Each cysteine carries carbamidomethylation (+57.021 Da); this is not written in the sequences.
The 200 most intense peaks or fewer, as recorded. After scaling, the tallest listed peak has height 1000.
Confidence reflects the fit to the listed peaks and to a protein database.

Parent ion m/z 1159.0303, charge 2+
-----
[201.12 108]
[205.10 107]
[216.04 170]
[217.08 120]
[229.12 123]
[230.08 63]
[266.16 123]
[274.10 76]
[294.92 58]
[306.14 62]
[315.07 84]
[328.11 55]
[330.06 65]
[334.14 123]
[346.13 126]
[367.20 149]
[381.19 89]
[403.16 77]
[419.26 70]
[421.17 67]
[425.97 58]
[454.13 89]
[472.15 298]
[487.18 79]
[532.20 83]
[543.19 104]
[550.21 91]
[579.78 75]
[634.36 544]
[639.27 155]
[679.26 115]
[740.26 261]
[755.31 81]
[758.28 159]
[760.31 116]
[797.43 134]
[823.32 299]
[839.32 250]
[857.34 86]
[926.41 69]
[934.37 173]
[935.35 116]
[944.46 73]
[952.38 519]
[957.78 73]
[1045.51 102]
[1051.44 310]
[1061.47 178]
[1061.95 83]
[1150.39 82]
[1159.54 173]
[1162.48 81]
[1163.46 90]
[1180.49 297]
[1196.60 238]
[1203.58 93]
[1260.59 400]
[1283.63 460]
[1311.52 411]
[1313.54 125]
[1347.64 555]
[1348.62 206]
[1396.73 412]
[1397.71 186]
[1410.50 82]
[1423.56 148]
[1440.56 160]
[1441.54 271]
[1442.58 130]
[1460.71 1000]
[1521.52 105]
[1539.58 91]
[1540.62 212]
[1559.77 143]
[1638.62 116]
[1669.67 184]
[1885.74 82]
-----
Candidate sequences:
- DLY(+79.97)ANTVLSGGTTM(+15.99)YPGIADR(+6.02) (prob. 99%)
Mods: phosphorylation on Y3, oxidation on M14 and a heavy SILAC label on R21
Elemental formula: C90[13C]6H152N25O37PS
Calculated monoisotopic mass: 2316.0441 Da
Precursor mass error: +0.9 ppm
Matched intensity: 45%
Bonds covered: 13 of 20
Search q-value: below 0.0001
Measured neutral mass: 2316.046 Da
Stretches of unproven order: D1-L2, N5-T6, G11-T12, P16-I18, A19-R21
Fragment assignments:
201.12  a2
216.04  immonium Y(ph)
229.12  b2
367.20  y3
454.13  b3-H2O
472.15  b3
543.19  b4
634.36  y6
740.26  b6-H2O
758.28  b6
797.43  y7
839.32  b7-H2O
857.34  b7
944.46  y8
1045.51  y9
1196.60  y12-CH4SO
1203.58  y11
1260.59  y12
1283.63  y13-CH4SO
1347.64  y13
1396.73  y14-CH4SO
1460.71  y14
1559.77  y15

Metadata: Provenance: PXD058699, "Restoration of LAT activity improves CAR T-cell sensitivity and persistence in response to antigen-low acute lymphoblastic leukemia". The sample material stems from Homo sapiens. Proteins were subjected to digestion with trypsin. Measurements were performed with Q Exactive HF-X as the instrument. Multiply charged fragments may be listed at their singly charged m/z, since the data were charge-deconvoluted.